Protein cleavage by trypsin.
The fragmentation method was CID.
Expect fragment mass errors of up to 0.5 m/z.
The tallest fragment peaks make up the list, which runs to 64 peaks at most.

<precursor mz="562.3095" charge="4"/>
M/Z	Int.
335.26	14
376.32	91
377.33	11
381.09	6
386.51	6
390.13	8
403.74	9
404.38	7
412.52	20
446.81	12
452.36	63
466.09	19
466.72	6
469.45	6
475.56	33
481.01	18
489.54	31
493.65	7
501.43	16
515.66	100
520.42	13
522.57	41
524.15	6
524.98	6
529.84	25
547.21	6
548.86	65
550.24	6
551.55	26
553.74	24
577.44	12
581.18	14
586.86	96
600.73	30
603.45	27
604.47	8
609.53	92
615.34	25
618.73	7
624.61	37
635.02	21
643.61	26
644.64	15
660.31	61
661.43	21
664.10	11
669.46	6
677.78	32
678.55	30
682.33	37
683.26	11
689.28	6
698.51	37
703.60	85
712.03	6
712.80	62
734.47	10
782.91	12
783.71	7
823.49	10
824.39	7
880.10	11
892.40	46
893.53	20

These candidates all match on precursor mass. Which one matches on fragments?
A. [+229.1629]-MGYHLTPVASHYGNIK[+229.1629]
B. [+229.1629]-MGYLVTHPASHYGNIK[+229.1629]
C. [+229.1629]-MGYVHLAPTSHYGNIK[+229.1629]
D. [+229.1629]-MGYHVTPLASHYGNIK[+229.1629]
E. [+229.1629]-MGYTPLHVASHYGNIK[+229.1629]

The peptide is [+229.1629]-MGYTPLHVASHYGNIK[+229.1629] (E). The matched b and y ions number 20 for A, 17 for B, 22 for C, 17 for D and 26 for E.

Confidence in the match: 99%
Ions assigned:
376.32,y1
377.33,y1 iso1
412.52,y5++
452.36,y10+++
475.56,b11+++
481.01,y6++
489.54,y2
522.57,y12+++
529.84,b12+++
548.86,b13+++
581.18,b3
586.86,b14+++
600.73,b9++
603.45,y3
604.47,y3 iso1
609.53,y9++
624.61,b15+++
635.02,b10-H2O++
660.31,y4
661.43,y4 iso1
677.78,y10++
682.33,b4
683.26,b4 iso1
712.80,b11++
734.47,y11++
782.91,y12++
823.49,y5
824.39,y5 iso1
892.40,b6
893.53,b6 iso1